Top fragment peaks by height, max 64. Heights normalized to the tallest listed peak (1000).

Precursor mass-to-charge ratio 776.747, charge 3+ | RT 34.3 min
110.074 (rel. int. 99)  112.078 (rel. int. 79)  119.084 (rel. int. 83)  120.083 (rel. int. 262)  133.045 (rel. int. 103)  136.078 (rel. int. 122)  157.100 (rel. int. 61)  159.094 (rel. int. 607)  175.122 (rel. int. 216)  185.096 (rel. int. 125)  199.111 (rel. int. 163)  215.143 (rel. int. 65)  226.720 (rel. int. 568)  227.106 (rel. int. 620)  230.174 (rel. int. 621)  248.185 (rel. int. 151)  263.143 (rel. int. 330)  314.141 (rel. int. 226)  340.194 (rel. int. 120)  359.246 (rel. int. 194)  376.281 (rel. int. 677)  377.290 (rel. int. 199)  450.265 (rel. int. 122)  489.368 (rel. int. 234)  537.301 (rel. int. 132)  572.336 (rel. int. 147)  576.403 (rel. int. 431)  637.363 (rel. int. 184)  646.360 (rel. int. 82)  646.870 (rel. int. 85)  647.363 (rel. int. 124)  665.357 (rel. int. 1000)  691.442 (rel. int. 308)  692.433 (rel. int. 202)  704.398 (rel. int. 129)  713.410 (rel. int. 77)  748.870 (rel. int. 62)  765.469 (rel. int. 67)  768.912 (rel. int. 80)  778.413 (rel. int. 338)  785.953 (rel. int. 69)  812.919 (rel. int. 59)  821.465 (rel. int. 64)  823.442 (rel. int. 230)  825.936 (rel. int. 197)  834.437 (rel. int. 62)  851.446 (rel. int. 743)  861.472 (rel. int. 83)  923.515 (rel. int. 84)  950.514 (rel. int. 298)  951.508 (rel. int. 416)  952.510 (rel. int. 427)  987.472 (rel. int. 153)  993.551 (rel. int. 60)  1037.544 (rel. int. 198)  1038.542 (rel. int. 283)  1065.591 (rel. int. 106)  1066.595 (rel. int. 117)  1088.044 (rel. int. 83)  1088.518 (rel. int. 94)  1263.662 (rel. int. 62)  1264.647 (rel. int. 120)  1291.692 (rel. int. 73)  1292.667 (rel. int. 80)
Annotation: {"665.357": "b4", "851.446": "b5", "376.281": "y1", "230.174": "cleaved tag", "227.106": "int PE", "159.094": "Imm-W", "576.403": "y3", "952.510": "y6", "691.442": "y4", "950.514": "b6", "489.368": "y2", "823.442": "y12-H2O++", "314.141": "int SPE", "377.290": "y1 isotope", "1037.544": "b7", "359.246": "y1-NH3", "637.363": "y9-H2O++", "199.111": "int PE-CO", "537.301": "b3", "185.096": "int SP", "647.363": "b4-H2O", "136.078": "Imm-Y", "450.265": "b2", "340.194": "int PEI", "1066.595": "y7 isotope", "1065.591": "y7", "133.045": "Imm-C(cam)", "646.870": "y9++ isotope", "646.360": "y9++", "1291.692": "y9", "215.143": "int IT", "1263.662": "b9", "834.437": "y5-NH3", "157.100": "int SP-CO"}
Candidates:
1. (+229.16)-GYSQWVSPEITC(+57.02)DSLK(+229.16) (99%)
PTMs: a TMT 6/10/11-plex tag on the N-terminus, carbamidomethylation on C12 and a TMT 6/10/11-plex tag on K16
Formula: C98[13C]8H164N22[15N]2O32S
Monoisotopic mass: 2327.1873 Da
Precursor neutral mass: 2327.219 Da

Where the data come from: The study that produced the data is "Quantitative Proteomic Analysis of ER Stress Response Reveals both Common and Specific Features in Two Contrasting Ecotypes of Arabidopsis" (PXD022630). Taxon: Arabidopsis thaliana. Experimental condition: material: whole seedlings. Proteins were cut into peptides with trypsin. How were the spectra acquired? On Q Exactive, using HCD.